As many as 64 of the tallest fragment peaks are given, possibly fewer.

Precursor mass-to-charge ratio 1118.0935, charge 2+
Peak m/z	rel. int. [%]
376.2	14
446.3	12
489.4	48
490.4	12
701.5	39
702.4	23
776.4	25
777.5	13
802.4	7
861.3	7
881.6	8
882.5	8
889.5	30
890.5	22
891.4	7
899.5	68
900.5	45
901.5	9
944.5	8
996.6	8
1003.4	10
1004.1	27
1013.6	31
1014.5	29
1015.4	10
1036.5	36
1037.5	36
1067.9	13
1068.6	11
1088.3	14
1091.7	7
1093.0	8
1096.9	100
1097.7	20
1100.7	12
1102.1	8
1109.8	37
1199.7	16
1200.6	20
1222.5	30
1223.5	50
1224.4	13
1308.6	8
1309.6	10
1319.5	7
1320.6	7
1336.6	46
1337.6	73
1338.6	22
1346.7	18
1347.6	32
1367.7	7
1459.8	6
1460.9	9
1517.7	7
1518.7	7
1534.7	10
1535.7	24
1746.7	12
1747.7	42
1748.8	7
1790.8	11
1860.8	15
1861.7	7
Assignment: [TMT6plex]-TDNSEIFWNPTPDIK[TMT6plex]
P(correct): 99%
Mass error: +4.5 ppm
Matched intensity: 46%
Backbone bonds with an ion: 10 of 14
Protein match: Oxysterol-binding protein-related protein 8 (Osbpl8, B9EJ86)
Location: 650-664
Organism: Mus musculus
Stretches of unproven order: T1-D2, N3-E5, P12-D13
Peak labels:
y1	376.2
b2	446.3
y2	489.4
y2 13C	490.4
y4	701.5
y4 13C	702.4
b5	776.4
b5 13C	777.5
y5	802.4
a6	861.3
y6-18	881.6
y6-17	882.5
b6	889.5
y6	899.5
y6 13C	900.5
y7-17	996.6
y7	1013.6
b7	1036.5
y8	1199.7
b8	1222.5
a9	1308.6
b9-17	1319.5
b9-17 13C	1320.6
b9	1336.6
y9	1346.7
y10	1459.8
b11-17	1517.7
b11-17 13C	1518.7
b11	1534.7
b13	1746.7

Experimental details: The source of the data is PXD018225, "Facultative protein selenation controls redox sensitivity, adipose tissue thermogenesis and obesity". The sample originates from Mus musculus. Protease: trypsin. The instrument was LTQ Orbitrap Velos, and the fragmentation method was CID. Expect fragment mass errors of up to 0.5 m/z.